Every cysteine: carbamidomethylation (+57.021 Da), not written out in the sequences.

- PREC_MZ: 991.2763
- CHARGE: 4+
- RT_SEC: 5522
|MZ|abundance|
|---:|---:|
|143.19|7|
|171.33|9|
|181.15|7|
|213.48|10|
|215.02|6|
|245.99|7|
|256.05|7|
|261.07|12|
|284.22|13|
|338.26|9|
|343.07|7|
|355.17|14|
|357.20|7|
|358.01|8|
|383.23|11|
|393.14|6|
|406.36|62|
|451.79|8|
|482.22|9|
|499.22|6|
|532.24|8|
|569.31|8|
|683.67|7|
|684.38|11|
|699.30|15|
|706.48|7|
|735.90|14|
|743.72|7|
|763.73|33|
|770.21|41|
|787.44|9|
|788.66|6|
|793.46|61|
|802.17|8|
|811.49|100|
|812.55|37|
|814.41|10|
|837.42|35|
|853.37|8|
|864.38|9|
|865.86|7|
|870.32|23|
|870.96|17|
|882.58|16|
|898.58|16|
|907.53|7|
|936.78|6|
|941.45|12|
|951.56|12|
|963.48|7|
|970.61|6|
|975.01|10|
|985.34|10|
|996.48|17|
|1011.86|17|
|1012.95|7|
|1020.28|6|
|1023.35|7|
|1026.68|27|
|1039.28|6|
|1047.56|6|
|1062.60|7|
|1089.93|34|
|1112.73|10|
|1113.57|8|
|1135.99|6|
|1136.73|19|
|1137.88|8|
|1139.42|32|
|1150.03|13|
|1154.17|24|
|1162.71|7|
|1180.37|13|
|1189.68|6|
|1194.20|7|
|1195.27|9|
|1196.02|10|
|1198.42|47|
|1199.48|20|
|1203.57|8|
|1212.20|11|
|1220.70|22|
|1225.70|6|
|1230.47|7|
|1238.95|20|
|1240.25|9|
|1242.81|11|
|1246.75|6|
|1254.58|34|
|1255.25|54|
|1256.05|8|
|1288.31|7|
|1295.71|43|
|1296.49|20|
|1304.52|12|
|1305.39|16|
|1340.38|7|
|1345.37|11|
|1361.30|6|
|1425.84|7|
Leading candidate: AVAVVEELYKELGYRDNATTTALVLESGSAPPASVVNK
Confidence in the match: 0.90
Modifications: none
Monoisotopic mass: 3961.0684 Da
Precursor error: +1.9 ppm
From protein: Methenyltetrahydromethanopterin cyclohydrolase (mch, A0A1P8QVI0)
Location: 123-160
Species: Methylorubrum extorquens
Fragment ions: 143.19 a2+, 171.33 b2+ or b4++, 261.07 y2+, 358.01 y7++, 406.36 y8++ or b8++, 569.31 b6+, 811.49 y8+ or b8+, 882.58 y9+, 951.56 y10-H2O+, 1026.68 y11+, 1162.71 b21++, 1198.42 b22++, 1225.70 y13-NH3+, 1242.81 y13+, 1254.58 b23++, 1304.52 b24++

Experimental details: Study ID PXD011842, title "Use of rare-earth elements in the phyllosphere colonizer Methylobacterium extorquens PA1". The sample comes from Methylorubrum extorquens PA1. The sample: strain: PA1; material: bacterial cells. Digest: trypsin. How were the spectra acquired? On Orbitrap Fusion, using HCD. The fragment scans are low resolution (about ±0.5 m/z).